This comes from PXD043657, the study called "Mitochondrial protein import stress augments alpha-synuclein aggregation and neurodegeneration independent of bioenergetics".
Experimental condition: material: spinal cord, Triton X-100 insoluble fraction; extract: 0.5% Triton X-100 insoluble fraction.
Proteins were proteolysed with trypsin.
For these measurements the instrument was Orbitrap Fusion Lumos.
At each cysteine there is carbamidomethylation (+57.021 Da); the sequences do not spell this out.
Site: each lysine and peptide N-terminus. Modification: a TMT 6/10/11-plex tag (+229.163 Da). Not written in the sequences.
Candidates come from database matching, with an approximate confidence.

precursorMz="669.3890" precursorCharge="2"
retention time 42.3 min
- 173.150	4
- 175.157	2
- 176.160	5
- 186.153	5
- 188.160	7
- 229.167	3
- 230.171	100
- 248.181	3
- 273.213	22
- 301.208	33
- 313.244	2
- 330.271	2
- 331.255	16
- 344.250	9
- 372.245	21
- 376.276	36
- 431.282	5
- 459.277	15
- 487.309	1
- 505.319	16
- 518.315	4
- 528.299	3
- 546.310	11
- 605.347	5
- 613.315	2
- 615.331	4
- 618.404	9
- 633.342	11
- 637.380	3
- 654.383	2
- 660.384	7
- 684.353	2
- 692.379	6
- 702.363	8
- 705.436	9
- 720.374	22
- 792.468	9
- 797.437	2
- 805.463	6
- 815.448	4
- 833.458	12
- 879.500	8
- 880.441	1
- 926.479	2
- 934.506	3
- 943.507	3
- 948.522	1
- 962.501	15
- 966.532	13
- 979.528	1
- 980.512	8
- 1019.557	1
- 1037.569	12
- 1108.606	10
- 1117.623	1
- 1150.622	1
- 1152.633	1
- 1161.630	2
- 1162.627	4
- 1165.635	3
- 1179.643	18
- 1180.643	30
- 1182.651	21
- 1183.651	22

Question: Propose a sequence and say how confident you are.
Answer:
1. AASSSSLEK (prob. 99%)

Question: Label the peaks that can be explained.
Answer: 230.171 intact tag, 376.276 y1, 301.208 b1, 720.374 b6, 273.213 a1, 372.245 b2, 505.319 y2, 962.501 b8, 459.277 b3, 966.532 y7, 833.458 b7, 1037.569 y8, 633.342 b5, 546.310 b4, 705.436 y4, 792.468 y5, 344.250 a2, 618.404 y3, 879.500 y6, 702.363 b6-H2O, 660.384 precursor-H2O^2+, 692.379 a6, 805.463 a7, 431.282 a3, 605.347 a5, 815.448 b7-H2O, 518.315 a4, 615.331 b5-H2O, 528.299 b4-H2O, 934.506 a8, 487.309 y2-H2O, 948.522 y7-H2O, 1019.557 y8-H2O